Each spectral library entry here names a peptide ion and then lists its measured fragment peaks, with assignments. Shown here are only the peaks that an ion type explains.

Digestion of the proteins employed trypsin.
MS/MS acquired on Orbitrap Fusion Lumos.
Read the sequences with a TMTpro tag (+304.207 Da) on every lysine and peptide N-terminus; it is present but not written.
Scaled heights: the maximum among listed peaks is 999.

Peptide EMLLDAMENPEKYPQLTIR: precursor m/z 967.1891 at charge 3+
175.119 : 409 y1; 434.258 : 576 b1; 565.297 : 438 b2;
661.908 : 295 y8++; 678.381 : 739 b3; 727.443 : 999 y6;
774.953 : 528 y10++; 775.460 : 832 y10++ iso1; 791.464 : 417 b4;
890.512 : 455 y7; 906.493 : 846 b5; 977.523 : 531 b6;
1237.607 : 357 b8; 1238.615 : 408 b8 iso1
Conf.: 99%

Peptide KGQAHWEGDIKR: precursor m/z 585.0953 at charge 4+
175.119 : 399 y1; 305.215 : 183 intact tag; 360.757 : 999 y3++;
369.262 : 222 b1++; 377.570 : 92 b5+++; 397.773 : 90 b2++;
446.781 : 517 y5++; 461.802 : 300 b3++; 497.322 : 339 b4++;
565.849 : 795 b5++; 604.342 : 213 y7++; 658.889 : 128 b6++;
672.871 : 177 y8++; 800.930 : 333 y11++; 809.437 : 471 b9++;
892.550 : 216 y5; 1207.676 : 258 y7; 1344.736 : 139 y8
Conf.: 99%